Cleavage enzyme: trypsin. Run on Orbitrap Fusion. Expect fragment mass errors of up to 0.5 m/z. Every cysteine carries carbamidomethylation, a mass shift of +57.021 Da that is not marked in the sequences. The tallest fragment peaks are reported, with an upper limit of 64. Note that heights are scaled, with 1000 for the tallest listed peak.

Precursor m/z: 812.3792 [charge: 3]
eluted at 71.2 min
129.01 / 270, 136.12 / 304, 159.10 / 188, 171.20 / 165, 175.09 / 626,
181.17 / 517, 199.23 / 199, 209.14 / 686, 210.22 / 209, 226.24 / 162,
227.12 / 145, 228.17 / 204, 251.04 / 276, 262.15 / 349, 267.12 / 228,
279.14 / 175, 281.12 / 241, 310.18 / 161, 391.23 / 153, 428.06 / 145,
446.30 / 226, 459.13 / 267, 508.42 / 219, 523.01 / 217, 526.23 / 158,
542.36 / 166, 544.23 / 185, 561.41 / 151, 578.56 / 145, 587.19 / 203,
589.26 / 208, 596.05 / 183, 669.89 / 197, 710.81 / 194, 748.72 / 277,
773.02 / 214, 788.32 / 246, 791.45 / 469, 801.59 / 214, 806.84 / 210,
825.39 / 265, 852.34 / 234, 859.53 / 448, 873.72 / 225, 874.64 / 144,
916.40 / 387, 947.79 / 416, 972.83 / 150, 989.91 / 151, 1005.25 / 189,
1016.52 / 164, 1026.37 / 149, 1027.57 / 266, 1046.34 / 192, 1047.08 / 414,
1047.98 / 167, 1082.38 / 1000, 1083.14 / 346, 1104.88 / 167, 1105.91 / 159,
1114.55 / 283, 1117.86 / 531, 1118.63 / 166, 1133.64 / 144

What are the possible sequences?
HAAM(ox)DFVAGVMVFPGGGVDDRDR
Confidence: 99%

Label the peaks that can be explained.
- 175.09: y1
- 446.30: y3
- 561.41: y4
- 281.12: y4++
- 596.05: y11++
- 710.81: y13++
- 947.79: y18++
- 1005.25: y19++
- 209.14: b2
- 542.36: b5
- 788.32: b7
- 859.53: b8
- 916.40: b9
- 508.42: b10++
- 262.15: b3-H2O
- 181.17: a2

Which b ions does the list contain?
b2, b5, b7, b8, b9 and b10.

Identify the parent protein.
NUDIX hydrolase (MSMEI_1017, I7FIX8), residues 36 to 58.